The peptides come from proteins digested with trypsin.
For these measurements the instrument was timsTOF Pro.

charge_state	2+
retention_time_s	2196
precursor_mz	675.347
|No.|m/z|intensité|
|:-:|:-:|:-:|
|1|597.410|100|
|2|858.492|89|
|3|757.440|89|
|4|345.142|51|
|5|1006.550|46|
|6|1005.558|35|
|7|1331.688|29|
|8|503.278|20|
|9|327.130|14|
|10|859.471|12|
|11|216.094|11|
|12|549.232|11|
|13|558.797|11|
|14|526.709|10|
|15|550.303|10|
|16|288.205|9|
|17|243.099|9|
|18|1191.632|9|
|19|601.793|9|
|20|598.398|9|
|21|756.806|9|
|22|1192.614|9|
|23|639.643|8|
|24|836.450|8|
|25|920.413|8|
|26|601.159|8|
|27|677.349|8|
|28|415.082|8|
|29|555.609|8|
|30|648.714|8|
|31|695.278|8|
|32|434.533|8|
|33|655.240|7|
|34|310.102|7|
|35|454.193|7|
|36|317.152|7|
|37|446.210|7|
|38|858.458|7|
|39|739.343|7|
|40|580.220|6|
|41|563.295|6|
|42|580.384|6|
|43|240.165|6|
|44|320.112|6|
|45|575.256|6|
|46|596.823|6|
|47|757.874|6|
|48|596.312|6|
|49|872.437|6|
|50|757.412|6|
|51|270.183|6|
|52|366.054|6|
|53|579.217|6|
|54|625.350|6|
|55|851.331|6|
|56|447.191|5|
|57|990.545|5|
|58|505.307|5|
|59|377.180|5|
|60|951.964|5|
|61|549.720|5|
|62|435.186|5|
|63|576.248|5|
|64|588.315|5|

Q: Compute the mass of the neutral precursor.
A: Evaluating 2 × (m/z − 1.00728) gives 1348.679 Da.

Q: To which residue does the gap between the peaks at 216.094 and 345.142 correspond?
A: Between the peaks lies a gap of 129.048, matching glutamate (E), for which the residue mass is 129.043.

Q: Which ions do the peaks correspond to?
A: y5 (597.410), y7 (858.492), y6 (757.440), b4 (345.142), y8 (1005.558), y8^2 (503.278), b4-H2O (327.130), b3 (216.094), y9-H2O^2 (558.797), y2 (288.205), y10 (1191.632), y5-NH3 (580.384), b6-H2O (575.256), y10^2 (596.312), GEFT internal (435.186)

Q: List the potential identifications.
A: SAGEFTC[+57.0215]PIVIR
Confidence: very high, 99%

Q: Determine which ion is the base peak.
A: For m/z 597.410, the assignment is y5: the last 5 residues (PIVIR), charge 1+.